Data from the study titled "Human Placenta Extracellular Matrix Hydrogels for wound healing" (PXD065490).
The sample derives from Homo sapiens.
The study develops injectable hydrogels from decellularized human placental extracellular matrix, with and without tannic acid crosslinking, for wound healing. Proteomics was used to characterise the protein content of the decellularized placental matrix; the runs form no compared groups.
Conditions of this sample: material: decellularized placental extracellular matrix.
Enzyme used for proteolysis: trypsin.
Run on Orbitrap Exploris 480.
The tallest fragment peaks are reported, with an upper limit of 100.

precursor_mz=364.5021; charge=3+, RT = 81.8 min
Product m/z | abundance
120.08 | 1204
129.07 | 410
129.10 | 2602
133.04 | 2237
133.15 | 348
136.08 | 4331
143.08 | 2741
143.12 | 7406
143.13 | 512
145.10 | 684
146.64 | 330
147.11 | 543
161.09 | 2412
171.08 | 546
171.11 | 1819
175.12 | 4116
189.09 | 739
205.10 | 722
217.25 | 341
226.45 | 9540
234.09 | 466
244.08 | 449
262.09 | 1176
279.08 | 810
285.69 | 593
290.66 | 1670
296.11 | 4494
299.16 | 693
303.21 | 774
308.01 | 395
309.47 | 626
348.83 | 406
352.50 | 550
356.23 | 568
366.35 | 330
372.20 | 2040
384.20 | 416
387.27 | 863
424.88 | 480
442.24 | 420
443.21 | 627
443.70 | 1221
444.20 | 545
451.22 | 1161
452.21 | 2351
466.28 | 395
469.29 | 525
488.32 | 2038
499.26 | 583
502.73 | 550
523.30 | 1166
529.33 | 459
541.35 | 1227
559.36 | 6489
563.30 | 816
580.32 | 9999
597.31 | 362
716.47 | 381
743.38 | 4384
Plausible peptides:
1) STC[Carbamidomethyl]YGGYKR (0.99)
Molecular formula: C46H70N14O15S
Cleavages seen: 8 of 8
Precursor neutral mass: 1090.484 Da
Order not shown by the fragments: none
Fragment matches: C(cam) immonium (133.04), Y immonium (136.08), a2 (161.09), b2-H2O (171.08), y1 (175.12), b2 (189.09), y5++ (290.66), y2 (303.21), y6++ (372.20), y7-NH3++ (443.70), y7++ (452.21), y3 (466.28), y8++ (502.73), y4 (523.30), y5-NH3 (563.30), y5 (580.32), y6 (743.38)